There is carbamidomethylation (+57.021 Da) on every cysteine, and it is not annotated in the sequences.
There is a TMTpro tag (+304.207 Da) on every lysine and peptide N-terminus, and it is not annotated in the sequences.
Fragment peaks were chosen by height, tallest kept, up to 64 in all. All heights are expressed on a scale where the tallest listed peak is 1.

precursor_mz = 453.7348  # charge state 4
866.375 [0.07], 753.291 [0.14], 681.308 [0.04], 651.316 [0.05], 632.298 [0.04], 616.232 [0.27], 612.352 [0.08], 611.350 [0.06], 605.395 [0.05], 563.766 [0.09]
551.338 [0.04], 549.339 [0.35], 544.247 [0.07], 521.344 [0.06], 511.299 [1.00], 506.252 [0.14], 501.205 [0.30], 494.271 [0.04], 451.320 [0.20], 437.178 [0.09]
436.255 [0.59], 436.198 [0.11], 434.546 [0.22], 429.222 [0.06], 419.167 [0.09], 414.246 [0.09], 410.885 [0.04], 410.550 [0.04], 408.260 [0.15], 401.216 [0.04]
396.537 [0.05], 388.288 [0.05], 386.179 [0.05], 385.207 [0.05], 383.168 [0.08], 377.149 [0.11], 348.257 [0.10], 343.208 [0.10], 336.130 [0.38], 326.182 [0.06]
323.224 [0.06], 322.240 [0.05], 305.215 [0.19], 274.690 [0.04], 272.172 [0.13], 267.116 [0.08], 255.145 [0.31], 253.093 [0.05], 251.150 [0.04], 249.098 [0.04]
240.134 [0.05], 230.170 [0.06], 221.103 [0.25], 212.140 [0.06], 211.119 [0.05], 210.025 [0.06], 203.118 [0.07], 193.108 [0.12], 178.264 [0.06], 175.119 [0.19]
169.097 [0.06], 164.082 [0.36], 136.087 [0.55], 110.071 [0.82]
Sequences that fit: {"MLHDNRDDPAAPR": "near certain, 99%"}
Theoretical neutral mass: 1810.9069 Da; Error: +1.8 ppm; Intensity explained: 55%; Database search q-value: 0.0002; Order not shown by the fragments: N5-D8
Fragment assignments: 110.07 Imm-H, 169.10 internal-PA, 175.12 y1, 240.13 internal-PAA, 251.15 internal-LH, 253.09 internal-HD, 255.15 y2-NH3, 272.17 y2, 305.22 cleaved tag, 326.18 y3-NH3, 343.21 y3, 386.18 internal-DNR, 401.22 b4^2, 408.26 a1, 414.25 y4, 434.55 b8^3, 436.26 b1, 494.27 y5-NH3, 501.21 internal-DNRD, 506.25 y9^2, 511.30 y5, 521.34 a2, 549.34 b2, 563.77 y10^2, 632.30 y11^2, 651.32 b8^2

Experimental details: The sample originates from Mus musculus. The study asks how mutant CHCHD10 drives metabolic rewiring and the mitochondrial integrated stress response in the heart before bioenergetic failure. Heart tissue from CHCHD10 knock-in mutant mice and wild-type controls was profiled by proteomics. Sample details: material: heart. Digestion of the proteins employed trypsin. Instrument: Orbitrap Fusion Lumos, HCD.